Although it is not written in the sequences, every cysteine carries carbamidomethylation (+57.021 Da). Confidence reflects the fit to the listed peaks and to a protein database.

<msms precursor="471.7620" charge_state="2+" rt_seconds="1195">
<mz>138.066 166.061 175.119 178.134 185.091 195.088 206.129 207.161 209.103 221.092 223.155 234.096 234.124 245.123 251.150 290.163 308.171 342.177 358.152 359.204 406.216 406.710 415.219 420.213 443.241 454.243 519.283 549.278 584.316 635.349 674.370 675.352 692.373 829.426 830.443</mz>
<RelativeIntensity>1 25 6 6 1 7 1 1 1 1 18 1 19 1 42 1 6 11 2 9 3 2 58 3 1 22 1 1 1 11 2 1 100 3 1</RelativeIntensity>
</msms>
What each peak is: y6 (692.373), y7 2+ (415.219), b2 (251.150), a2 (223.155), y5 (635.349), y3-NH3 (342.177), y3 (359.204), int. HG (195.088), y1 (175.119), b3 (308.171), y7-H2O 2+ (406.216), y7 (829.426), int. HGY (358.152), y7-NH3 2+ (406.710), y6-NH3 (675.352), b5 (584.316), int. GY (221.092), int. PS (185.091), b3-H2O (290.163), y2-NH3 (245.123)
Proposed sequence: LHGYLPSR
Probability correct: 0.99
Lower-ranked matches: -
Chemical formula: C43H67N13O11
Theoretical neutral mass: 941.5083 Da
Explained intensity: 76%
Bond coverage: 5 of 7
From protein: Pyruvate dehydrogenase E1 component (aceE, P0AFG9)
Protein positions: 459-466

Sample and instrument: The study covers Escherichia coli and Saccharomyces cerevisiae. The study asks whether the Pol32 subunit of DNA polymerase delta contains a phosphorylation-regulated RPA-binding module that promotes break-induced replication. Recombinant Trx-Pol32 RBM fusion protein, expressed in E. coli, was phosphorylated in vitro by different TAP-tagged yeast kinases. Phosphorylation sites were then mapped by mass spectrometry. Proteolytic enzyme: trypsin. Acquired on Orbitrap Exploris 480 with HCD.